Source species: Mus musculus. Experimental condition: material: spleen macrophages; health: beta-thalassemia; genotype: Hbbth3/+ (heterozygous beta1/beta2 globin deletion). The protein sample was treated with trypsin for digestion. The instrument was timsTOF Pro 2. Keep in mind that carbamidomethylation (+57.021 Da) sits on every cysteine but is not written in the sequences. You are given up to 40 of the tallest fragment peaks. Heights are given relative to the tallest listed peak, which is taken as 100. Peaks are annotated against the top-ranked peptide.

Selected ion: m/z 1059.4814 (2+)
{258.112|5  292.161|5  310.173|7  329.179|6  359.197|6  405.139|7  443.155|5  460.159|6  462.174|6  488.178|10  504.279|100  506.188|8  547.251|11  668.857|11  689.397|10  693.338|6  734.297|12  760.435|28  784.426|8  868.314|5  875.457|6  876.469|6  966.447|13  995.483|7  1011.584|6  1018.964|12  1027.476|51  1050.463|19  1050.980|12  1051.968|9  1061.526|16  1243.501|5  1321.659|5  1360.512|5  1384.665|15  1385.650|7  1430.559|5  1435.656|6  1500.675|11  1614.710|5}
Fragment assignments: 258.11 b3; 310.17 y2; 405.14 b4; 488.18 b5-H2O; 504.28 y4; 506.19 b5; 689.40 y6; 734.30 b7; 760.44 y7; 875.46 y8; 876.47 y8 isotope; 966.45 y18^2; 1027.48 parent-CH4SO^2; 1050.46 parent-H2O^2; 1050.98 parent-NH3^2; 1243.50 b12; 1384.67 y13
Likeliest peptide: ADAM[Oxidation]TLDGGTM[Oxidation]FDAGKPPYK, 99%
Mods: oxidation on M4 and oxidation on M11
Intensity explained: 65%
Bond coverage: 10 of 19
Source protein: Lactotransferrin (Ltf, P08071)
Location: 72-91